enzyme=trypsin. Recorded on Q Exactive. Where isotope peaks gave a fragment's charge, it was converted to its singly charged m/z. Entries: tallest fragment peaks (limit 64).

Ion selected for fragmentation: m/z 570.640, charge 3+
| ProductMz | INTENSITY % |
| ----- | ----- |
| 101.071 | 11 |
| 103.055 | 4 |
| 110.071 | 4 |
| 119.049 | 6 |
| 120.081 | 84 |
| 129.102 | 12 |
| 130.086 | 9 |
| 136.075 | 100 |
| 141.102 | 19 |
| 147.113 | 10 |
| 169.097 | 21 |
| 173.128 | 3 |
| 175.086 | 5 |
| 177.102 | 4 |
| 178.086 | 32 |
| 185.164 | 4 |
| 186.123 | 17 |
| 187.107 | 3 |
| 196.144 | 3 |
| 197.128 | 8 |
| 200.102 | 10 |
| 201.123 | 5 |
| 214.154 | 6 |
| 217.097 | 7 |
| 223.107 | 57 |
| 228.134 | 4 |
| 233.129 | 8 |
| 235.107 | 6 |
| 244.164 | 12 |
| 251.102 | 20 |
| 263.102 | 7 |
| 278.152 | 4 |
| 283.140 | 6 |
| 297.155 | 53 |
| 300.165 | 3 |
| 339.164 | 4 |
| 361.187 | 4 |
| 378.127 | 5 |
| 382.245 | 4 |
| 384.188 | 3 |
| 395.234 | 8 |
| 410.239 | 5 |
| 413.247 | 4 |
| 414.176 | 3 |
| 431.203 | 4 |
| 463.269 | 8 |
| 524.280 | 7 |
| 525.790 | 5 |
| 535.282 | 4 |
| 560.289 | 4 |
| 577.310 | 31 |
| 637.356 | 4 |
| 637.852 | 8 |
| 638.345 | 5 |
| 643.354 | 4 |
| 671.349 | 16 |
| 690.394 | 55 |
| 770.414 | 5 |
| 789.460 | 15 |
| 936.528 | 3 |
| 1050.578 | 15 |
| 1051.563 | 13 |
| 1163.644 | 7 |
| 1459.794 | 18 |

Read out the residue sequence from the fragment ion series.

With m/z 570.640 and charge 3+, the precursor has a neutral mass of 1708.898 Da.

y series from the C-terminal end, starting value H2O + H+ (19.018):
y1 147.113: +128.095 = K
y2 278.152: +131.039 = M
y3 463.269: +185.117 = K(+57.02)
y4 577.310: +114.041 = N
y5 690.394: +113.084 = L/I
y6 789.460: +99.066 = V
y7 936.528: +147.068 = F
y? 1050.578: +114.050 = a gap consistent with N, or G + G
y? 1163.644: +113.066 = L/I
y? 1459.794: +296.150 = an open gap
Mass difference, last y ion to MH+: 250.11 = a gap, perhaps S + Y

Putting the steps together: <250.11><296.150>L<114.050>FVLNK[Carbamidomethyl]MK. This is not a full sequence. Read L as L or I.

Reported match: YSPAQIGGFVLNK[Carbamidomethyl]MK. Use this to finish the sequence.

250.11 = YS (calculated 250.095)
296.150 = PAQ (calculated 296.148)
114.050 = GG (calculated 114.043)
The peptide's calculated mass is 1708.897 Da.

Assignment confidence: 90%
Fragment annotation:
101.071  Imm-Q
120.081  Imm-F
129.102  y(1)-18
130.086  y(1)-17
136.075  Imm-Y
141.102  int. PA-28
147.113  y(1)
169.097  int. PA
200.102  int. AQ
223.107  a(2)
228.134  int. LN
251.102  b(2)
278.152  y(2)
297.155  int. PAQ
300.165  int. NK[Carbamidomethyl]
361.187  int. GGFV
384.188  int. SPAQ
395.234  y(6)^2
410.239  int. PAQI
413.247  int. LNK[Carbamidomethyl]
431.203  int. NK[Carbamidomethyl]M
463.269  y(3)
524.280  int. PAQIGG
525.790  y(9)^2
560.289  y(4)-17
577.310  y(4)
637.852  y(11)-17^2
690.394  y(5)
789.460  y(6)
936.528  y(7)
1050.578  y(9)
1163.644  y(10)
1459.794  y(13)